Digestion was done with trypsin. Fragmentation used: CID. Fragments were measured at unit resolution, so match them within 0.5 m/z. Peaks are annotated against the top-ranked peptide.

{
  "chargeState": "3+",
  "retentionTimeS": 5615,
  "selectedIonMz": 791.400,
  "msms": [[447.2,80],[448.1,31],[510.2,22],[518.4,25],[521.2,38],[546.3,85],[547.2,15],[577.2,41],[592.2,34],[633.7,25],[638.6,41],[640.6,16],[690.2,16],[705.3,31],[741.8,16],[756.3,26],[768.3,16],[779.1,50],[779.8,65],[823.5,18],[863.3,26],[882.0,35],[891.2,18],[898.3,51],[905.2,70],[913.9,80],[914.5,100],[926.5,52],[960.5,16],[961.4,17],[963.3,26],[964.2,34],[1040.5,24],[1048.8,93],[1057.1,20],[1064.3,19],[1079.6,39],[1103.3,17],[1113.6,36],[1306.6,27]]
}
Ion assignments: 521.2: y4+, 592.2: y5+, 705.3: y6+, 863.3: y8+, 1079.6: y10+, 633.7: y12++, 913.9: y17++, 963.3: y18++, 1048.8: y20++, 447.2: b4+, 546.3: b5+, 891.2: b17++, 926.5: b18++, 1057.1: b20++, 1113.6: b21++, 961.4: y9-NH3+, 882.0: b17-H2O++, 960.5: y9-H2O+ or b9-H2O+, 448.1: b4+ isotope, 547.2: b5+ isotope
Ranking:
1) FEAVVPFMGESVTDGTLANFLK, probable
Modifications: none
Share of listed intensity explained: 54%
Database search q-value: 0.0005
Order not fixed by the main ion series: F1-E2, A3-V4, P6-E10, S11-V12, T13-D14, G15-T16, N19-F20